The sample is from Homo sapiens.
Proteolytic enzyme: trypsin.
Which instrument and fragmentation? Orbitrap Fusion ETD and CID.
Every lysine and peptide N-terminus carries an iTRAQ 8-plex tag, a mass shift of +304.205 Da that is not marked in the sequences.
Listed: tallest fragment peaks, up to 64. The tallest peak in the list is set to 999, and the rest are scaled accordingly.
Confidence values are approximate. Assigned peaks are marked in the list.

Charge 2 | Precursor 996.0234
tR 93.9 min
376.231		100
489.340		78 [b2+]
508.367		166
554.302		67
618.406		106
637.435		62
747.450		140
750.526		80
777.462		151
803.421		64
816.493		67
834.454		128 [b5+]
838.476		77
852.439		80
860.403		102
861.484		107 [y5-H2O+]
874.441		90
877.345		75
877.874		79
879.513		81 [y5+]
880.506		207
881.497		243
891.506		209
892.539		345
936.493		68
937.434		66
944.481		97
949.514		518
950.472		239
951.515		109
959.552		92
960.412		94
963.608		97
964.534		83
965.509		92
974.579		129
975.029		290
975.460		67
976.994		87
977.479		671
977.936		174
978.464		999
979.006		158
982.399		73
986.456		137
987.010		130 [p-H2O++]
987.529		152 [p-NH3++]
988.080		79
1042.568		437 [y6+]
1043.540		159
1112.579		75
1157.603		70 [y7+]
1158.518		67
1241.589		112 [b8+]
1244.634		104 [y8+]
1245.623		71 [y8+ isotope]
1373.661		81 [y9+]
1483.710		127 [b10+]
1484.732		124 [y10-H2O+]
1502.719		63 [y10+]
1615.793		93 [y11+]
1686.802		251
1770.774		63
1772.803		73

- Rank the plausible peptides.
  ALEESN[+0.9840]YELEGK
Confidence: confident, 99%

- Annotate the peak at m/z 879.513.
  m/z 879.513 corresponds to y5+, i.e. the last 5 residues (ELEGK), charge 1+.

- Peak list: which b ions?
  b2, b5, b8 and b10.